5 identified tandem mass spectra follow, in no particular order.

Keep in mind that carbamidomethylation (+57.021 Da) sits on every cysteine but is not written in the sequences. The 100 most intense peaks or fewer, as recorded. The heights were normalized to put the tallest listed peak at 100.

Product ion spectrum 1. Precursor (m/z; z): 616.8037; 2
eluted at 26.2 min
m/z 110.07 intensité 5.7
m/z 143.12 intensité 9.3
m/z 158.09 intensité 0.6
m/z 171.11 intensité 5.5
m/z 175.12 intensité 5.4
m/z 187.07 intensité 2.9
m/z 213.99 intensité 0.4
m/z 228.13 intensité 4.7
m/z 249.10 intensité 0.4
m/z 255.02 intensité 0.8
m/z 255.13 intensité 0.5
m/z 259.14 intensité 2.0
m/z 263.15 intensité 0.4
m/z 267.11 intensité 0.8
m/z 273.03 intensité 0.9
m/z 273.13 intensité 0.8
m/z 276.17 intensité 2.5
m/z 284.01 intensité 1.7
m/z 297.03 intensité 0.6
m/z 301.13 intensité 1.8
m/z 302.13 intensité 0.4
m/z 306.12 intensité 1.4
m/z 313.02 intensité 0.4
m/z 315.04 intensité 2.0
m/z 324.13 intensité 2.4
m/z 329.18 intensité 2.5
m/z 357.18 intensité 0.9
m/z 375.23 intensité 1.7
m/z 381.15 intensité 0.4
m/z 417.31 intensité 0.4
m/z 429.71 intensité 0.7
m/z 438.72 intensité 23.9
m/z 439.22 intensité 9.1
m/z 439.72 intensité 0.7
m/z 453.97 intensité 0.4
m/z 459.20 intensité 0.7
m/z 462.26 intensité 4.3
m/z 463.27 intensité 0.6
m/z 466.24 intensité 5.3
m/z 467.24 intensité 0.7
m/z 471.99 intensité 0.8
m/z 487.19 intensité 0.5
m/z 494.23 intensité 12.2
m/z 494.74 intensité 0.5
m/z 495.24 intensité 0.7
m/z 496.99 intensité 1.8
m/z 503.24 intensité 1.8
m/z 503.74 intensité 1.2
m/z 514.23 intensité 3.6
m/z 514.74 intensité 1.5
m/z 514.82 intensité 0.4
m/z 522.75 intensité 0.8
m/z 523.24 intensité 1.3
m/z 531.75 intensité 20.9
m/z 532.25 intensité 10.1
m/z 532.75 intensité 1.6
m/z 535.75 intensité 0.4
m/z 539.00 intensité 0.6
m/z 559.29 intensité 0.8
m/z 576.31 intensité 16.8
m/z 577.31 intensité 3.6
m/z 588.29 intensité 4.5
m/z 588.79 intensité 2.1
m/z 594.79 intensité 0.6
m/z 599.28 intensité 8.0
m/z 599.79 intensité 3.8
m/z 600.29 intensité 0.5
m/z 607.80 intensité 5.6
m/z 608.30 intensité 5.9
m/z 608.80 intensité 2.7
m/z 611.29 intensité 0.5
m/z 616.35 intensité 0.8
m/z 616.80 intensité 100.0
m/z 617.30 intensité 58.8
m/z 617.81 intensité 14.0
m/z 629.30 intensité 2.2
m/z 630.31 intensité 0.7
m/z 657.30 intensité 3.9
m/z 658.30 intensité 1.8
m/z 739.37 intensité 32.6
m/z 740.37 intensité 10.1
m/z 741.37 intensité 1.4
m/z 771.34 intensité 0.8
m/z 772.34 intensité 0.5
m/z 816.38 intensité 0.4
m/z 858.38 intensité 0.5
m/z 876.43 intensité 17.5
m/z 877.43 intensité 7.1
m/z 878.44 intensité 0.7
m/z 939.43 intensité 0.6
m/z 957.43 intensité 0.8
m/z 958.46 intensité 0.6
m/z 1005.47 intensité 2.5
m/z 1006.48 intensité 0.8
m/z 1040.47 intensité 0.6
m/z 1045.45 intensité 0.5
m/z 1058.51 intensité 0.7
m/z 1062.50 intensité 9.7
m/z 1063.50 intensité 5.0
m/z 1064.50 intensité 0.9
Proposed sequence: GLGEHYNSVTR [99%]
Chemical formula: C52H81N17O18
Calculated monoisotopic mass: 1231.5945 Da
Precursor error: -1.4 ppm
Bond coverage: 10 of 10
Protein's organism: Homo sapiens
Precursor neutral mass: 1231.593 Da
What each peak is: 110.07: H immonium | 143.12: a2 | 158.09: y1-NH3 | 171.11: b2 | 175.12: y1 | 187.07: GE internal | 228.13: b3 | 249.10: EH-H2O internal | 259.14: y2-NH3 | 267.11: EH internal | 273.13: HY-CO internal | 276.17: y2 | 301.13: HY internal | 302.13: HY internal M+1 | 306.12: GEH-H2O internal | 324.13: GEH internal | 329.18: a4 | 357.18: b4 | 375.23: y3 | 429.71: y7-H2O^2+ | 438.72: y7^2+ | 439.22: y7^2+ M+1 | 439.72: y7^2+ M+2 | 462.26: y4 | 463.27: y4 M+1 | 466.24: a5 | 467.24: a5 M+1 | 487.19: GEHY internal | 494.23: b5 | 495.24: b5 M+1 | 503.24: y8^2+ | 503.74: y8^2+ M+1 | 522.75: y9-H2O^2+ | 531.75: y9^2+ | 532.25: y9^2+ M+1 | 532.75: y9^2+ M+2 | 576.31: y5 | 577.31: y5 M+1 | 588.29: y10^2+ | 588.79: y10^2+ M+1 | 607.80: parent-H2O^2+ | 608.30: parent-H2O^2+ M+1 | 608.80: parent-H2O^2+ M+2 | 616.80: parent^2+ | 617.30: parent^2+ M+1 | 617.81: parent^2+ M+2 | 629.30: a6 | 630.31: a6 M+1 | 657.30: b6 | 658.30: b6 M+1 | 739.37: y6 | 740.37: y6 M+1 | 771.34: b7 | 772.34: b7 M+1 | 858.38: b8 | 876.43: y7 | 877.43: y7 M+1 | 878.44: y7 M+2 | 939.43: b9-H2O | 957.43: b9 | 1005.47: y8 | 1040.47: b10-H2O | 1062.50: y9 | 1063.50: y9 M+1 | 1064.50: y9 M+2

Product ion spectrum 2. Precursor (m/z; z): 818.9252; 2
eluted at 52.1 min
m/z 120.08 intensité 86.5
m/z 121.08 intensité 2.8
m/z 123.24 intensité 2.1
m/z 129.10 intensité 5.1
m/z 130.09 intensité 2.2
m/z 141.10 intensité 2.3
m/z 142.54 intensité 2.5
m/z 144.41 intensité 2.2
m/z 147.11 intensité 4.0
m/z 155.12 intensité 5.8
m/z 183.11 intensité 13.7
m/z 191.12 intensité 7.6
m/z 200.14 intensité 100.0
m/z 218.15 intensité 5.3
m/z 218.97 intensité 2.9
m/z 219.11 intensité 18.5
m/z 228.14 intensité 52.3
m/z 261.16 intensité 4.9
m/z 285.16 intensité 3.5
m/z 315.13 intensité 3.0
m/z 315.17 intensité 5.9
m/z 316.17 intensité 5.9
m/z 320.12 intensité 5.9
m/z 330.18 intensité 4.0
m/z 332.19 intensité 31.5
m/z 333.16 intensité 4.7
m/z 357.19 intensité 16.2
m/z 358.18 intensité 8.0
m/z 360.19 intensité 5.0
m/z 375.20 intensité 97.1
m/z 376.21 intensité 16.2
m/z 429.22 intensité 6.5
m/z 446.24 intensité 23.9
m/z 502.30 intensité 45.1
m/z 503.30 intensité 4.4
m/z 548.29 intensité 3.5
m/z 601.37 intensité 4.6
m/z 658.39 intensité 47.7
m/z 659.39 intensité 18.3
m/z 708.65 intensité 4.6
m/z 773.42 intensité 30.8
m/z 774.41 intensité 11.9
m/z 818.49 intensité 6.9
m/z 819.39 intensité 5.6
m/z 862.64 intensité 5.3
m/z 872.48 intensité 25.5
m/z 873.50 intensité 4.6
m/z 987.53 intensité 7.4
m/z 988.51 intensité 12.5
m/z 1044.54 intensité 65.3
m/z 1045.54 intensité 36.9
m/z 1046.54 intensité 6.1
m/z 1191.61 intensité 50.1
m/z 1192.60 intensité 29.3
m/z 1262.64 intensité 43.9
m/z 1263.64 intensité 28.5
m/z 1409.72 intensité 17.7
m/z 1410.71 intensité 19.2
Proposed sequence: NLFAFGDVDGVGINAK [99%]
Chemical formula: C74H113N19O23
Calculated monoisotopic mass: 1635.8257 Da
Precursor error: +6.2 ppm
Bond coverage: 13 of 15
Protein's organism: Homo sapiens
Precursor neutral mass: 1635.836 Da
What each peak is: 120.08: F immonium | 121.08: F immonium M+1 | 129.10: y1-H2O | 130.09: y1-NH3 | 147.11: y1 | 191.12: FA-CO internal | 200.14: a2 | 218.15: y2 | 219.11: FA internal | 228.14: b2 | 261.16: LF internal | 285.16: GIN internal | 315.17: y3-NH3 | 320.12: FGD internal | 332.19: y3 | 357.19: b3-H2O | 358.18: b3-NH3 | 375.20: b3 | 376.21: b3 M+1 | 429.22: b4-NH3 | 446.24: b4 | 502.30: y5 | 601.37: y6 | 658.39: y7 | 659.39: y7 M+1 | 773.42: y8 | 872.48: y9 | 987.53: y10 | 1044.54: y11 | 1045.54: y11 M+1 | 1046.54: y11 M+2 | 1191.61: y12 | 1262.64: y13 | 1263.64: y13 M+1 | 1409.72: y14

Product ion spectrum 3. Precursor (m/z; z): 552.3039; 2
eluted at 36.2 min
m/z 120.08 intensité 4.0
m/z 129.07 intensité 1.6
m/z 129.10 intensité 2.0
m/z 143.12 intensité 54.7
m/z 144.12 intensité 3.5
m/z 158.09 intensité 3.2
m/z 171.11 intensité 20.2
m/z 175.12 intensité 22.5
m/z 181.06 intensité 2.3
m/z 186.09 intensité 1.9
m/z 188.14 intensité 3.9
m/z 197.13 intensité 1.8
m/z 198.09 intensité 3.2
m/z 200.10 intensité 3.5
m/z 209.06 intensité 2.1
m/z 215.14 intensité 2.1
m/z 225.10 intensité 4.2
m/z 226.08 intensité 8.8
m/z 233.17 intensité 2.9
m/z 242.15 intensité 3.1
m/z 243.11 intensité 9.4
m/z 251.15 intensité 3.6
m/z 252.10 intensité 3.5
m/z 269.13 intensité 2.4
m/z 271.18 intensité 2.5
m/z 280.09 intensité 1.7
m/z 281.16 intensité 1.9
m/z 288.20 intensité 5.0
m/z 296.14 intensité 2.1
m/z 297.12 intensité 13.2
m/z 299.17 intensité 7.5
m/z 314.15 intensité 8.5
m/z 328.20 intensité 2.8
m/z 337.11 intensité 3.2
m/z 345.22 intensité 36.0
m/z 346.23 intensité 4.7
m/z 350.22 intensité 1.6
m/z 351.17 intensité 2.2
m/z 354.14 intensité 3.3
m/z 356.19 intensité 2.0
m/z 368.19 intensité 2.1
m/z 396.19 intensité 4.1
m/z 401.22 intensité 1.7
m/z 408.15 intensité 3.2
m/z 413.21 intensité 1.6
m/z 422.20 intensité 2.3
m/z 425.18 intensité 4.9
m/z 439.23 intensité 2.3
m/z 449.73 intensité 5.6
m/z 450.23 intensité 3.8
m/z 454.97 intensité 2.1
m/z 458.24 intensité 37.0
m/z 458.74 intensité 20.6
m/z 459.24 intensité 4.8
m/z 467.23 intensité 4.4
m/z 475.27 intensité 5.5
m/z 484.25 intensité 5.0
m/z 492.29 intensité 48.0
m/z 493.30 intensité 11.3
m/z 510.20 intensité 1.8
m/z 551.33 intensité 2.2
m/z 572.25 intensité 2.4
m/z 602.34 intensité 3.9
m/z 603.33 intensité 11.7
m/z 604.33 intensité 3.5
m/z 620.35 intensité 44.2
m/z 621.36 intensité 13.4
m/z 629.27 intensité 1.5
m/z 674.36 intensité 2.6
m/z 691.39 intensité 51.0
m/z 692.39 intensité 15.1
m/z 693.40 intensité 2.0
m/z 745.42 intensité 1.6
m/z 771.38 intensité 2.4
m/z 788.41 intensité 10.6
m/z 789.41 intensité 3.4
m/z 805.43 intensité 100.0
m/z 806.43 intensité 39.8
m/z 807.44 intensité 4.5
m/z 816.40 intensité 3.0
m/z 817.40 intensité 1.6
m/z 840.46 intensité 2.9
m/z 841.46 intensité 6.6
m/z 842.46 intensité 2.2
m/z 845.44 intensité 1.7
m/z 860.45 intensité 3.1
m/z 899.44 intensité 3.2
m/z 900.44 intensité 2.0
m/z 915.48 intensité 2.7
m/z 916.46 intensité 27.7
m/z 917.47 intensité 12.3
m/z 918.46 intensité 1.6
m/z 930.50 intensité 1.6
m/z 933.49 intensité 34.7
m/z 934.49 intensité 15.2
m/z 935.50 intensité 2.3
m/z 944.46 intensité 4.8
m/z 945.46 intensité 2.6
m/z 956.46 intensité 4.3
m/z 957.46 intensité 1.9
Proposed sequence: GLQNAQFGIR [99%]
Chemical formula: C48H78N16O14
Calculated monoisotopic mass: 1102.5883 Da
Precursor error: +4.4 ppm
Bond coverage: 8 of 9
Protein's organism: Homo sapiens
Precursor neutral mass: 1102.593 Da
What each peak is: 120.08: F immonium | 143.12: a2 | 144.12: a2 M+1 | 158.09: y1-NH3 | 171.11: b2 | 175.12: y1 | 186.09: NA internal | 200.10: AQ internal | 242.15: LQ internal | 243.11: QN internal | 271.18: a3 | 281.16: b3-H2O | 288.20: y2 | 299.17: b3 | 314.15: QNA internal | 328.20: y3-NH3 | 345.22: y3 | 346.23: y3 M+1 | 356.19: LQN internal | 396.19: b4-NH3 | 413.21: b4 | 467.23: b5-NH3 | 475.27: y4-NH3 | 484.25: b5 | 492.29: y4 | 493.30: y4 M+1 | 603.33: y5-NH3 | 604.33: y5-NH3 M+1 | 620.35: y5 | 621.36: y5 M+1 | 674.36: y6-NH3 | 691.39: y6 | 692.39: y6 M+1 | 693.40: y6 M+2 | 788.41: y7-NH3 | 789.41: y7-NH3 M+1 | 805.43: y7 | 806.43: y7 M+1 | 807.44: y7 M+2 | 816.40: b8 | 817.40: b8 M+1 | 916.46: y8-NH3 | 917.47: y8-NH3 M+1 | 918.46: y8-NH3 M+2 | 933.49: y8 | 934.49: y8 M+1 | 935.50: y8 M+2

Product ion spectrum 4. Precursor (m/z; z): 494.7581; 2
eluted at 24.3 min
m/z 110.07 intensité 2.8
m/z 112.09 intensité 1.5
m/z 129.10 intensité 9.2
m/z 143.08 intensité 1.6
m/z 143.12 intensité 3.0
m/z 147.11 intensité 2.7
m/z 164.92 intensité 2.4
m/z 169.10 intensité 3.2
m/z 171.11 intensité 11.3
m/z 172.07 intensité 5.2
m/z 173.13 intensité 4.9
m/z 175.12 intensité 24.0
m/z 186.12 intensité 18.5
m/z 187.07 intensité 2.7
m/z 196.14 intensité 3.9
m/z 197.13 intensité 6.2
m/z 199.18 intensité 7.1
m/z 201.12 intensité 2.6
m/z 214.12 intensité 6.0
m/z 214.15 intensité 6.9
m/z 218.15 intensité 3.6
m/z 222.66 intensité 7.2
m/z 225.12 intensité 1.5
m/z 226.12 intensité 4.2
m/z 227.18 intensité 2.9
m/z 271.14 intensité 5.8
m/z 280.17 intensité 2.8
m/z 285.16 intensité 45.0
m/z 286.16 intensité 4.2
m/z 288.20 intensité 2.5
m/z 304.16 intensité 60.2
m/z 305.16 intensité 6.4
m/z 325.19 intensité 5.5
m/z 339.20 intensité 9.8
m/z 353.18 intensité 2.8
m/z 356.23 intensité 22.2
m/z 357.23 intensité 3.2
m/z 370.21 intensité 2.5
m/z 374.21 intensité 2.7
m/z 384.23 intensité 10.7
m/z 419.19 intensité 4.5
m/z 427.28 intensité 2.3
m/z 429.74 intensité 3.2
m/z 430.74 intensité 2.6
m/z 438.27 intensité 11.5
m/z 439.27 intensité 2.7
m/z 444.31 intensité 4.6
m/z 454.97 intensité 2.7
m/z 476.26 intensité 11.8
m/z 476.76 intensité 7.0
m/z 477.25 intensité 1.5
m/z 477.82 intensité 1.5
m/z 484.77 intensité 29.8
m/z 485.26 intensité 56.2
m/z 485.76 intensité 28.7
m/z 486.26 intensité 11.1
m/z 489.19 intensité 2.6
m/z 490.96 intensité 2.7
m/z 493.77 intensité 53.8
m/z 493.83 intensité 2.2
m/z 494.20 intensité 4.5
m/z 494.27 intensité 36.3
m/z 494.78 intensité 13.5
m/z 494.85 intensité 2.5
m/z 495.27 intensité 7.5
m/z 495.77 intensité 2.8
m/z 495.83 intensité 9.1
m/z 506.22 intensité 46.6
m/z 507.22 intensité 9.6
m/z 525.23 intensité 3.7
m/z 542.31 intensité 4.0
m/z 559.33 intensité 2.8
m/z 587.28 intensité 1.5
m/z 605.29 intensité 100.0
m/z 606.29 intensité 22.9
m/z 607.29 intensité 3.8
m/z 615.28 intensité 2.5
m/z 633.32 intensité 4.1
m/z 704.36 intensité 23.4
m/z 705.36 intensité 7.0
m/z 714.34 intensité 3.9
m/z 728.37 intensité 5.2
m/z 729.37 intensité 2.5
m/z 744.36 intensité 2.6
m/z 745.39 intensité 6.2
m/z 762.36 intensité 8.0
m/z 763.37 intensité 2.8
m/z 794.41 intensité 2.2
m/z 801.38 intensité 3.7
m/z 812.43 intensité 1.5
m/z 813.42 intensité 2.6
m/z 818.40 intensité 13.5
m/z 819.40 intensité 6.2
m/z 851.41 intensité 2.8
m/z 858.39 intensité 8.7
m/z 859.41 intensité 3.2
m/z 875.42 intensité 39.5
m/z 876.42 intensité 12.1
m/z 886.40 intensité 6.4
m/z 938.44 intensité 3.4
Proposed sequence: LGNVVSDER [99%]
Chemical formula: C40H69N13O16
Calculated monoisotopic mass: 987.4985 Da
Precursor error: +3.2 ppm
Bond coverage: 8 of 8
Protein's organism: Homo sapiens
Precursor neutral mass: 987.502 Da
What each peak is: 112.09: R-NH3 immonium | 143.12: a2 | 171.11: b2 | 172.07: GN internal | 175.12: y1 | 186.12: NV-CO internal | 214.12: NV internal | 271.14: GNV internal | 285.16: b3 | 286.16: b3 M+1 | 304.16: y2 | 305.16: y2 M+1 | 356.23: a4 | 357.23: a4 M+1 | 370.21: GNVV internal | 384.23: b4 | 419.19: y3 | 489.19: y4-NH3 | 506.22: y4 | 507.22: y4 M+1 | 587.28: y5-H2O | 605.29: y5 | 606.29: y5 M+1 | 607.29: y5 M+2 | 704.36: y6 | 705.36: y6 M+1 | 801.38: y7-NH3 | 818.40: y7 | 819.40: y7 M+1 | 875.42: y8 | 876.42: y8 M+1

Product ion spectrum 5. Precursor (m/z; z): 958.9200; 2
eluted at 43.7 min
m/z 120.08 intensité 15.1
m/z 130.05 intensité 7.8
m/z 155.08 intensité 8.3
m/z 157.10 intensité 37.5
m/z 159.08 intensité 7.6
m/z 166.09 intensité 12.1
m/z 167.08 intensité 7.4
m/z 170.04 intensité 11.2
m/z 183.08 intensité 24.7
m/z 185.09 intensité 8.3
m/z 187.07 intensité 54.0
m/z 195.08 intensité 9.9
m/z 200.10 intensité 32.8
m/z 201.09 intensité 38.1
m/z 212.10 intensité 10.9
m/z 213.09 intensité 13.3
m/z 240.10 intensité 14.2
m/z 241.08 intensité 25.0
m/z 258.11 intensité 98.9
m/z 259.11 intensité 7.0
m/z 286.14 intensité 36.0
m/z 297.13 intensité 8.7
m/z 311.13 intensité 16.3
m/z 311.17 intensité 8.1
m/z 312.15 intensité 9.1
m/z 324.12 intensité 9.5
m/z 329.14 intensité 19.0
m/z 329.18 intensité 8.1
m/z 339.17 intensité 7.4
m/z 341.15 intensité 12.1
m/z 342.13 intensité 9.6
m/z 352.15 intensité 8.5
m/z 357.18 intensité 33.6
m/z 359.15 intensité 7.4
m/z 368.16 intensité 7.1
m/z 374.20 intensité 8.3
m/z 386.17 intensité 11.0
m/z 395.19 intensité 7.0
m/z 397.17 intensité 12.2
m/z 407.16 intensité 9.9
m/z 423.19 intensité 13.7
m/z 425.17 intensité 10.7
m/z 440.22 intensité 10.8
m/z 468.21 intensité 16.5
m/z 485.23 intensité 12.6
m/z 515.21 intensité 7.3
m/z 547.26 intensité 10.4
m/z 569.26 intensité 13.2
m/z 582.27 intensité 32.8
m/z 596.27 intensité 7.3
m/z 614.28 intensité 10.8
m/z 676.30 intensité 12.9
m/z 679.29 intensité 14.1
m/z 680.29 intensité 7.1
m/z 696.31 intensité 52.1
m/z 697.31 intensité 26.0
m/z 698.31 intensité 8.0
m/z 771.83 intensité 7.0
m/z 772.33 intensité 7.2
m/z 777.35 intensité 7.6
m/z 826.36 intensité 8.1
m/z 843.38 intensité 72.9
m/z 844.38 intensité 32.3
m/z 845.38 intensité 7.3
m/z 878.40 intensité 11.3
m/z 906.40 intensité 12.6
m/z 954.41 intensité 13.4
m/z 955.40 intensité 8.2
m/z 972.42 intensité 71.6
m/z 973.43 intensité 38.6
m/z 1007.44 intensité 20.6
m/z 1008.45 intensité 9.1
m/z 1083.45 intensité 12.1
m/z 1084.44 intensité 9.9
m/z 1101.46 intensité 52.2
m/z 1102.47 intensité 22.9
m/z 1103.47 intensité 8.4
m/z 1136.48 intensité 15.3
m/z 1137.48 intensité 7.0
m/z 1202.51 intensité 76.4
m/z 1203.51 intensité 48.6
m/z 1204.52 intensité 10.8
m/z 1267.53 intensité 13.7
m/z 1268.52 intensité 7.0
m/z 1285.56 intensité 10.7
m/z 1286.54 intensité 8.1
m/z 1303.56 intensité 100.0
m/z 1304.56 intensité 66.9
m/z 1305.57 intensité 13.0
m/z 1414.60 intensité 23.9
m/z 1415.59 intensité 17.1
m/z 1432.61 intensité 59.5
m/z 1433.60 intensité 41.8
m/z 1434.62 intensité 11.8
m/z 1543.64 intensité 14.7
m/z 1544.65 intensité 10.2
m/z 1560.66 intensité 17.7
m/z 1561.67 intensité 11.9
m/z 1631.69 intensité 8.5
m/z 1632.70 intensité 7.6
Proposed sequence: VGEAQETTEEFNREMF [99%]
Chemical formula: C81H121N21O31S
Calculated monoisotopic mass: 1915.8258 Da
Precursor error: -0.2 ppm
Bond coverage: 13 of 15
Protein's organism: Homo sapiens
Precursor neutral mass: 1915.825 Da
What each peak is: 120.08: F immonium | 157.10: b2 | 159.08: GE-CO internal | 166.09: y1 | 183.08: EA-H2O internal | 187.07: GE internal | 200.10: AQ internal | 201.09: EA internal | 240.10: QE-H2O internal | 258.11: QE internal | 259.11: QE internal M+1 | 286.14: b3 | 297.13: y2 | 311.13: EAQ-H2O internal | 329.14: EAQ internal | 329.18: a4 | 339.17: b4-H2O | 341.15: QET-H2O internal | 357.18: b4 | 359.15: QET internal | 386.17: GEAQ internal | 468.21: b5-NH3 | 485.23: b5 | 547.26: EFNR internal | 582.27: y4 | 596.27: b6-H2O | 614.28: b6 | 679.29: y5-NH3 | 680.29: y5-NH3 M+1 | 696.31: y5 | 697.31: y5 M+1 | 771.83: y12-H2O^2+ | 772.33: y12-H2O^2+ M+1 | 826.36: y6-NH3 | 843.38: y6 | 844.38: y6 M+1 | 845.38: y6 M+2 | 954.41: y7-H2O | 955.40: y7-NH3 | 972.42: y7 | 973.43: y7 M+1 | 1083.45: y8-H2O | 1101.46: y8 | 1102.47: y8 M+1 | 1103.47: y8 M+2 | 1202.51: y9 | 1203.51: y9 M+1 | 1204.52: y9 M+2 | 1286.54: y10-NH3 | 1303.56: y10 | 1304.56: y10 M+1 | 1305.57: y10 M+2 | 1414.60: y11-H2O | 1432.61: y11 | 1433.60: y11 M+1 | 1543.64: y12-NH3 | 1544.65: y12-NH3 M+1 | 1560.66: y12 | 1561.67: y12 M+1 | 1631.69: y13 | 1632.70: y13 M+1

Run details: Taxon: Homo sapiens. Ion dissociation was performed by HCD.